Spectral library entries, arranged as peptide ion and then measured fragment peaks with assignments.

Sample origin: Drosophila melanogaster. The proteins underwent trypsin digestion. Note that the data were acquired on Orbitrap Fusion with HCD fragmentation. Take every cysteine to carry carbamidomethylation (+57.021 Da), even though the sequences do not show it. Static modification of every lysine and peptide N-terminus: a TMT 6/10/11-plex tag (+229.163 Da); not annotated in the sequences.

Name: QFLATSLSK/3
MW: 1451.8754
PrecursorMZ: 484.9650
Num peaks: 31
110.071 511
120.081 227 immonium F
131.613 145
217.578 159
227.956 559
227.967 352
230.169 302 cleaved tag
232.882 151
251.242 140
262.575 157
266.310 142
284.613 147
358.229 402 b1
376.276 452 y1
396.195 157
463.308 999 y2
472.419 182
480.206 150
505.298 667 b2
562.973 182
571.364 234
576.392 170 y3
590.386 214 a3
618.382 590 b3
663.424 224 y4
688.912 160
689.417 336 b4
696.010 152
959.603 149
1095.910 196
1346.601 169
Confidence: 99%

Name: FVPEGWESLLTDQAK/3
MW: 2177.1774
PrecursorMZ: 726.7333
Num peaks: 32
110.071 236
120.081 480 immonium F
136.076 305
159.091 735 immonium W
188.331 131
193.229 141
213.759 144
223.648 135
227.958 999
230.170 430 cleaved tag
239.912 129
240.169 138
252.487 134
267.302 170
376.275 365 y1
377.239 233 b1
421.577 179
447.312 395 y2
476.306 317 b2
530.396 137
702.401 237 b4
709.443 160
759.424 518 b5
791.451 290 y5
904.531 179 y6
937.478 165
946.502 197
1143.565 141 b8-18
1144.565 170 b8-18 isotope
1542.863 172
2225.637 170
2239.880 254
Confidence: 99%

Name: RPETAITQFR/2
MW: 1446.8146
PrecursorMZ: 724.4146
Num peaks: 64
110.071 881
120.081 286 immonium F
158.092 106 y1-17
173.149 67
175.119 246 y1
176.159 74
186.087 133
227.963 80
230.170 999 cleaved tag
257.124 56
305.160 78 y2-17
343.254 179
344.212 90
344.249 410
363.708 127
369.245 104
371.167 58
376.275 336
377.706 174
382.211 53
386.219 191
386.271 186 b1
401.234 81
416.249 99
441.735 318
463.307 145
473.328 253
475.270 121
486.324 54
499.795 63 b7^2+
506.316 102
514.319 55
518.313 102
519.780 54
524.328 67
539.338 179
546.308 408
562.318 72
563.824 83 b8^2+
589.350 106
617.345 706
620.318 158
641.417 94
669.851 61
693.888 59
702.399 112
707.388 67
715.899 853 precursor-17^2+
726.409 79
736.383 67
754.403 134
767.426 89 b5-17
807.419 77
834.489 61
836.459 110 y7
869.539 83
1062.556 680 y9
1126.642 54 b8
1245.717 121
1272.661 90
1273.682 62
1289.741 91
1290.741 104
1291.726 71
Confidence: 98%